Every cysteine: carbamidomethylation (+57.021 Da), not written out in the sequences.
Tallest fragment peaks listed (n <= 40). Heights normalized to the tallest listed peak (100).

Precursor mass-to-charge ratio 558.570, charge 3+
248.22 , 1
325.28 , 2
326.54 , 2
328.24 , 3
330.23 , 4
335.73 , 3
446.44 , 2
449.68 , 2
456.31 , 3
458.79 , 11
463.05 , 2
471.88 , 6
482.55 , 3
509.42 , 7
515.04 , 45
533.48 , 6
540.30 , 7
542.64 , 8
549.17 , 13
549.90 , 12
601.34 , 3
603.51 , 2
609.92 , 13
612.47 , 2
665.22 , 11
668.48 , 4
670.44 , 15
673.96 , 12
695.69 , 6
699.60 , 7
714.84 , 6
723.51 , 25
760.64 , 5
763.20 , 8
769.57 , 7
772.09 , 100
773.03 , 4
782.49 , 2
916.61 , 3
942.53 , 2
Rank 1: MPVQFECNCSHEK[Label:13C(6)15N(2)]
Certainty: very high, 99%
Elemental formula: C62[13C]6H104N18[15N]2O23S3 | Calculated mass: 1672.6887 Da | Explained intensity: 63% | Bonds covered: 8 of 12 | Protein: 33 kDa chaperonin (hslO, A6QEG4) | Position in protein: 232-244 | Species: Staphylococcus aureus | Observed mass: 1672.688 Da
Marked peaks: 328.24 is b3 | 456.31 is b4 | 471.88 is y7^2+ | 515.04 is y12^3+ | 609.92 is y9^2+ | 665.22 is y10-NH3^2+ or y10-H2O^2+ | 668.48 is y5 | 673.96 is y10^2+ | 695.69 is b11^2+ | 723.51 is y11^2+ | 763.20 is y12-H2O^2+ or y12-NH3^2+ | 772.09 is y12^2+ | 782.49 is y6 | 942.53 is y7

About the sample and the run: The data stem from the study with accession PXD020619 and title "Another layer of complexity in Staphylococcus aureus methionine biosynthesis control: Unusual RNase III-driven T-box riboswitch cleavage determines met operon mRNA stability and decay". Derived from Staphylococcus aureus subsp. aureus str. Newman. The sample: strain: Newman; material: cells; medium: chemically defined medium without methionine; treatment: methionine addition after methionine deprivation; dose: 10 mM methionine. The peptides result from digestion with trypsin. Fragment m/z values are accurate only to about 0.5.